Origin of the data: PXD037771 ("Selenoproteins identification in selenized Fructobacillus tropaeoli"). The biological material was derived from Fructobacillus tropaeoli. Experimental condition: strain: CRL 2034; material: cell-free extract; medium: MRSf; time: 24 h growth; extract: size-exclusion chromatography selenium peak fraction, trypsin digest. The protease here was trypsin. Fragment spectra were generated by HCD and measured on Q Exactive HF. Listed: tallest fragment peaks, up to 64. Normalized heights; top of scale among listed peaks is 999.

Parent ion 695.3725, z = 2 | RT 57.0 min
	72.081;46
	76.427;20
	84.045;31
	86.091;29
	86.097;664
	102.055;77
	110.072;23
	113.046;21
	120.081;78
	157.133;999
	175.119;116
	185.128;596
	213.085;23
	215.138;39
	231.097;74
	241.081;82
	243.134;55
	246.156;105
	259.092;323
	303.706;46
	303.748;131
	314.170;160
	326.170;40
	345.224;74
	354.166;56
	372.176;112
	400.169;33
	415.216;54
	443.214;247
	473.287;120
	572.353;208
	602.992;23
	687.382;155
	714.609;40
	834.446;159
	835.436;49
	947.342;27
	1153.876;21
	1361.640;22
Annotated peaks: 72.081 (imm(V)) | 84.045 (imm(E-H2O)) | 86.097 (imm(L/I)) | 102.055 (imm(E)) | 120.081 (imm(F)) | 157.133 (a2) | 175.119 (y1) | 185.128 (b2) | 215.138 (IE-CO internal) | 231.097 (EE-CO internal) | 241.081 (EE-H2O internal) | 243.134 (IE internal) | 246.156 (y2) | 259.092 (EE internal) | 314.170 (b3) | 345.224 (y3) | 354.166 (IEE-H2O internal) | 372.176 (IEE internal) | 415.216 (a4) | 443.214 (b4) | 473.287 (y4) | 572.353 (y5) | 687.382 (y6) | 834.446 (y7)
Call: AIEEIFDVQVAR
Reliability: 0.99
Mods: none | Intensity explained: 89% | Protein: Large ribosomal subunit protein uL23 (rplW, A0A3F3HBM4) | Protein positions: 41-52 | Protein's organism: Fructobacillus tropaeoli | Neutral mass: 1388.730 Da